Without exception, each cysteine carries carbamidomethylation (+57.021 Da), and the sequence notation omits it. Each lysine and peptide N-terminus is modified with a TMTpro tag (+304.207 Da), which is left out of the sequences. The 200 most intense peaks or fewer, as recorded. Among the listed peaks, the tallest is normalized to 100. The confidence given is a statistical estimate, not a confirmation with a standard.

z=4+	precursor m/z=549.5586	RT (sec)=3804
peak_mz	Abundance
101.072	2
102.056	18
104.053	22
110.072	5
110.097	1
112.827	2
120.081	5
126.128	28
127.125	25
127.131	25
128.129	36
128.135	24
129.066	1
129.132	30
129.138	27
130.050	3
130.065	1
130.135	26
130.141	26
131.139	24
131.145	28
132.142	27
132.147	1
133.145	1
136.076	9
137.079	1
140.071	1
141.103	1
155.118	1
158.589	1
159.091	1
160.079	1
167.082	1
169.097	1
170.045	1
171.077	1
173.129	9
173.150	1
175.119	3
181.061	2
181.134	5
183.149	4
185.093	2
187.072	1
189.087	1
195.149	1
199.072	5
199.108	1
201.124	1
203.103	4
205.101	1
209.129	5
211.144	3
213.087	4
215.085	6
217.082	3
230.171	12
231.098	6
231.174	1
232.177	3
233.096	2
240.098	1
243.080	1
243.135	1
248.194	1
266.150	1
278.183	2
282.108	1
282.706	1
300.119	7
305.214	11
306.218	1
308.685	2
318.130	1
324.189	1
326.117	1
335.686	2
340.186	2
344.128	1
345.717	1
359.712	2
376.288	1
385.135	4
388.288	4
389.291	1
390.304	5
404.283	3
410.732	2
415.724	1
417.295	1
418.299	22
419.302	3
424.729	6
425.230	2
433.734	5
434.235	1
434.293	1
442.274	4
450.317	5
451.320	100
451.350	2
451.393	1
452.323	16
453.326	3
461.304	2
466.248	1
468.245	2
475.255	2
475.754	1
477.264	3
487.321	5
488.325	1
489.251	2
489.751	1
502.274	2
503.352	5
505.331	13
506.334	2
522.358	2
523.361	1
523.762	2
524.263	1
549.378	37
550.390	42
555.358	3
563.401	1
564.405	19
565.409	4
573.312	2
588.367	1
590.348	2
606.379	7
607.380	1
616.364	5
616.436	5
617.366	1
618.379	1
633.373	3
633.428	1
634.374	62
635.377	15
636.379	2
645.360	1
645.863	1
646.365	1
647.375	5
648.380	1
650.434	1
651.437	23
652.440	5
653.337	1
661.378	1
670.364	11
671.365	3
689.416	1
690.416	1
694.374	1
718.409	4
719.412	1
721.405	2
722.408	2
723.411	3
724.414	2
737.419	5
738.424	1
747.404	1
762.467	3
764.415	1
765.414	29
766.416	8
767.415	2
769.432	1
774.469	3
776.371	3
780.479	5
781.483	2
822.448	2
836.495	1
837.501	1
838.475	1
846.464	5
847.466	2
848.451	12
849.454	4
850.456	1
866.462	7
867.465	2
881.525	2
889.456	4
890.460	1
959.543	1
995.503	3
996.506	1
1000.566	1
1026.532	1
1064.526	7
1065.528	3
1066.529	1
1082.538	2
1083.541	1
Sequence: GDLGAQIPLEQVPAAQQR
Estimated probability: 90%
Modifications: only the fixed ones; Formula: C89[13C]7H160N26[15N]2O30; Calculated monoisotopic mass: 2194.2031 Da; Precursor error: +1.0 ppm; Share of listed intensity explained: 35%; Cleavages seen: 12 of 17; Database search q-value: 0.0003; Precursor neutral mass: 2194.205 Da; Order not shown by the fragments: G1-D2, P8-L9, E10-Q11, A15-Q17
Fragment annotation:
- reporter ion, 128.129
- reporter ion, 129.132
- reporter ion, 126.128
- reporter ion, 131.145
- reporter ion, 129.138
- reporter ion, 132.142
- reporter ion, 130.141
- reporter ion, 130.135
- reporter ion, 127.125
- reporter ion, 127.131
- reporter ion, 128.135
- reporter ion, 131.139
- imm E, 102.056
- whole tag, 305.214
- y6, 670.364
- b4, 647.375
- b6, 846.464
- b5, 718.409
- b2, 477.264
- y1, 175.119
- y6 isotope, 671.365
- y5, 573.312
- b3, 590.348
- imm Q, 101.072
- y4, 502.274
- y6++, 335.686
- b6 isotope, 847.466
- b7, 959.543
- b5 isotope, 719.412
- reporter ion, 133.145
- whole tag isotope, 306.218
- b4 isotope, 648.380
- reporter ion, 132.147
- a5, 690.416
- y9, 1026.532
- y6-NH3, 653.337
- y7, 769.432

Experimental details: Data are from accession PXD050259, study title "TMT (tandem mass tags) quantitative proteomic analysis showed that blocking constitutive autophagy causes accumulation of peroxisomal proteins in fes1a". Sample species: Arabidopsis thaliana. Sample details: material: seedlings; medium: MS solid medium. Cleaved with trypsin. Instrument used: Q Exactive HF. Fragmentation used: HCD.